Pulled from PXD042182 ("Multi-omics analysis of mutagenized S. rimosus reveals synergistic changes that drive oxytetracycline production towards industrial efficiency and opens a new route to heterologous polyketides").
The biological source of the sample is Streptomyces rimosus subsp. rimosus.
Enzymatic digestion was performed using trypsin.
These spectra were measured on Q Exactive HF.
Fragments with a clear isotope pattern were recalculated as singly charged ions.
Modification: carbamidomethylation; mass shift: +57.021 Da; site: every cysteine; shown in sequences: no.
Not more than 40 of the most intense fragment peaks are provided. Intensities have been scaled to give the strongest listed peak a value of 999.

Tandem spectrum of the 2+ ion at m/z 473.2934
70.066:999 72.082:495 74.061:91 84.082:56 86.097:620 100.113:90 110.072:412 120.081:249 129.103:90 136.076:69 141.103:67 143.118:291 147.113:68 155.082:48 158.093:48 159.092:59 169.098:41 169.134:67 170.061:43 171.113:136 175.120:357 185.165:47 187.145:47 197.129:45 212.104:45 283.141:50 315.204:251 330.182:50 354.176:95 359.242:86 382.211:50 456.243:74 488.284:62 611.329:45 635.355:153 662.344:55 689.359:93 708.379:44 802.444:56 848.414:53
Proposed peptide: AVFTVIPAK
Conf.: 75%
Other contenders: none
Assignments:
70.066 999 Imm-P
72.082 495 Imm-V
74.061 91 Imm-T
84.082 56 Imm-K-NH3
86.097 620 Imm-L/I
100.113 90 unassigned
110.072 412 unassigned
120.081 249 Imm-F
129.103 90 y_1-H2O
136.076 69 unassigned
141.103 67 internal-PA-CO
143.118 291 a_2
147.113 68 y_1
155.082 48 unassigned
158.093 48 unassigned
159.092 59 unassigned
169.098 41 internal-PA
169.134 67 unassigned
170.061 43 unassigned
171.113 136 b_2
175.120 357 unassigned
185.165 47 unassigned
187.145 47 unassigned
197.129 45 unassigned
212.104 45 unassigned
283.141 50 unassigned
315.204 251 y_3
330.182 50 unassigned
354.176 95 unassigned
359.242 86 unassigned
382.211 50 unassigned
456.243 74 unassigned
488.284 62 unassigned
611.329 45 unassigned
635.355 153 unassigned
662.344 55 unassigned
689.359 93 unassigned
708.379 44 unassigned
802.444 56 unassigned
848.414 53 unassigned